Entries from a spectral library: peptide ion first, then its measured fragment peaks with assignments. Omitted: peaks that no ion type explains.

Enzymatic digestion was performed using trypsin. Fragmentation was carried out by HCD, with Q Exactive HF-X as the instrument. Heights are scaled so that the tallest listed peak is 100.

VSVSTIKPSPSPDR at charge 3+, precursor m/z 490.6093
158.094 | 3 <y1-NH3>
159.115 | 39 <a2>
169.099 | 12 <b2-H2O>
175.121 | 34 <y1>
187.110 | 32 <b2>
268.169 | 9 <b3-H2O>
270.148 | 10 <internal VST-H2O>
286.148 | 3 <y5²⁺>
288.161 | 5 <internal VST>
378.194 | 3 <y7²⁺>
387.204 | 4 <y3>
442.240 | 12 <y8²⁺>
549.307 | 6 <y10²⁺>
571.292 | 10 <y5>
583.820 | 4 <y11-H2O²⁺>
592.825 | 31 <y11²⁺>
642.362 | 18 <y12²⁺>
658.325 | 5 <y6>
676.871 | 3 <y13-H2O²⁺>
685.876 | 27 <y13²⁺>
737.363 | 3 <y7-H2O>
755.377 | 100 <y7>
883.476 | 15 <y8>
996.557 | 3 <y9>
Confidence: 99%

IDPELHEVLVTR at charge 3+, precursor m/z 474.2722
102.057 | 13 <imm E>
110.073 | 22 <imm H>
175.121 | 14 <y1>
185.095 | 4 <internal DP-CO>
199.110 | 17 <internal PE-CO>
201.126 | 53 <a2>
213.090 | 4 <internal DP>
223.159 | 5 <internal LH-CO>
227.106 | 42 <internal PE>
229.121 | 51 <b2>
251.153 | 12 <internal LH>
259.144 | 4 <y2-NH3>
276.171 | 13 <y2>
340.191 | 13 <internal PEL>
342.134 | 11 <internal DPE>
353.187 | 9 <b6²⁺>
375.240 | 23 <y3>
380.196 | 8 <internal ELH>
398.234 | 27 <y10³⁺>
427.254 | 38 <y7²⁺>
477.252 | 10 <internal PELH>
483.796 | 27 <y8²⁺>
488.325 | 37 <y4>
539.313 | 13 <y9-H2O²⁺>
548.319 | 12 <y9²⁺>
587.395 | 33 <y5>
587.842 | 4 <y10-H2O²⁺>
596.846 | 100 <y10²⁺>
606.297 | 14 <internal PELHE>
654.360 | 13 <y11²⁺>
705.362 | 7 <b6>
716.439 | 50 <y6>
853.500 | 45 <y7>
966.585 | 19 <y8>
1095.635 | 5 <y9>
Confidence: 99%

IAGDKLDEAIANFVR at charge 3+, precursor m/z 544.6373
102.057 | 5 <imm E>
120.083 | 9 <imm F>
157.136 | 37 <a2>
175.122 | 17 <y1>
185.131 | 26 <b2>
186.090 | 4 <internal AN>
201.126 | 4 <internal LD-CO>
217.084 | 2 <internal DE-CO>
229.122 | 3 <internal LD>
244.095 | 3 <internal AGD>
244.132 | 4 <internal DK>
245.080 | 29 <internal DE>
257.163 | 3 <y2-NH3>
274.191 | 8 <y2>
301.155 | 4 <internal GDK>
333.159 | 3 <internal ANF>
358.165 | 11 <internal LDE>
372.194 | 6 <internal AGDK>
404.231 | 3 <y3-NH3>
414.240 | 5 <internal GDKL>
421.261 | 13 <y3>
421.718 | 3 <b8²⁺>
429.204 | 4 <internal LDEA>
457.239 | 4 <b9²⁺>
467.265 | 4 <b5-H2O>
485.279 | 11 <b5>
518.278 | 5 <y4-NH3>
535.306 | 44 <y4>
589.318 | 5 <y5-NH3>
598.362 | 3 <b6>
606.344 | 100 <y5>
638.367 | 6 <y11²⁺>
713.389 | 4 <b7>
715.382 | 3 <y13-H2O²⁺>
719.429 | 31 <y6>
724.391 | 14 <y13²⁺>
750.898 | 4 <y14-H2O²⁺>
751.392 | 4 <y14-NH3²⁺>
759.910 | 27 <y14²⁺>
790.471 | 14 <y7>
842.436 | 12 <b8>
895.456 | 4 <b9-H2O>
913.474 | 42 <b9>
919.514 | 11 <y8>
1034.541 | 29 <y9>
1147.628 | 16 <y10>
Confidence: 99%